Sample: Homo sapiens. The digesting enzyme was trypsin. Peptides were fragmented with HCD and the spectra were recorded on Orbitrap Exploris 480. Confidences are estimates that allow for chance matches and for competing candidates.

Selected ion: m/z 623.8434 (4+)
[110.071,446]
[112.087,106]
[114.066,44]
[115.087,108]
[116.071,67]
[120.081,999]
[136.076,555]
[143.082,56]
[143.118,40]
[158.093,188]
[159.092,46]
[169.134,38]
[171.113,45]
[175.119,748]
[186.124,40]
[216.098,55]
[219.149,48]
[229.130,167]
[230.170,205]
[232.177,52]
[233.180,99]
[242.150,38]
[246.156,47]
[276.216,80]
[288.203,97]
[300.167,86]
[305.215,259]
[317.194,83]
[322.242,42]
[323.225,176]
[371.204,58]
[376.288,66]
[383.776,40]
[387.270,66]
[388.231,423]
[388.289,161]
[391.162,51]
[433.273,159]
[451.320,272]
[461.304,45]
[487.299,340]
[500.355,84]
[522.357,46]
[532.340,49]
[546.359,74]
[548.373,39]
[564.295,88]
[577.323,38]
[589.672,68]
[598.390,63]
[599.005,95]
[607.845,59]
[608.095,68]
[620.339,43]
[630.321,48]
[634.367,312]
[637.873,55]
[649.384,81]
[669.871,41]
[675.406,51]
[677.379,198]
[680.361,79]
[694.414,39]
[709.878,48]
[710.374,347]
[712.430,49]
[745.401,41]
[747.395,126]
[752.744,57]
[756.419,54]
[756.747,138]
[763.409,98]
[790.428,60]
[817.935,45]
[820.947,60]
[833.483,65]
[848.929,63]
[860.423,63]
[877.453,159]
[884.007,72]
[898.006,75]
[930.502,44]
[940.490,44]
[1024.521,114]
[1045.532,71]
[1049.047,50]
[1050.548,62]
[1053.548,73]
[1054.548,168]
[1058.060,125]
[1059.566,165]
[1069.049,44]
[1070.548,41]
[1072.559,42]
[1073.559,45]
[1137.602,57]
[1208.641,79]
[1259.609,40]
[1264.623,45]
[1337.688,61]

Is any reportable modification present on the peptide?
Yes, specifically a TMTpro tag on the N-terminus, oxidation on M1 and a TMTpro tag on K2.

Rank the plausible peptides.
[+304.2071]-M[+15.9949]K[+304.2071]DREALFNEFVAAAR
Conf.: 99%
Competing matches: none

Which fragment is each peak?
y(1) = 175.119, y(2) = 246.156, y(3) = 317.194, y(4) = 388.231, y(5) = 487.299, y(6) = 634.367, y(7) = 763.409, y(8) = 877.453, y(9) = 1024.521, y(10) = 1137.602, y(11) = 1208.641, y(12) = 1337.688, y(13) 2+ = 747.395, b(9) 3+ = 577.323, b(10) 3+ = 620.339, y(1)-NH3 = 158.093, y(2)-NH3 = 229.130, y(3)-NH3 = 300.167, y(4)-NH3 = 371.204, y(7)-H2O = 745.401, y(8)-NH3 = 860.423, b(6)-NH3 2+ = 669.871, parent-CH4SO 4+ = 607.845, VAA internal = 242.150, FNE internal = 391.162, K[+304.2071]DRE internal = 833.483, imm. R-NH3 = 112.087, imm. F = 120.081, cleaved tag = 305.215, parent-CH4SO 4+ isotope = 608.095

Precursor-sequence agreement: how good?
theoretical_mz=623.8448; error=-2.3 ppm.

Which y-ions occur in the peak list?
y1, y2, y3, y4, y5, y6, y7, y8, y9, y10, y11, y12 and y13.

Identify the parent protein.
Transcription elongation regulator 1 (TCERG1, O14776), residues 766 to 781.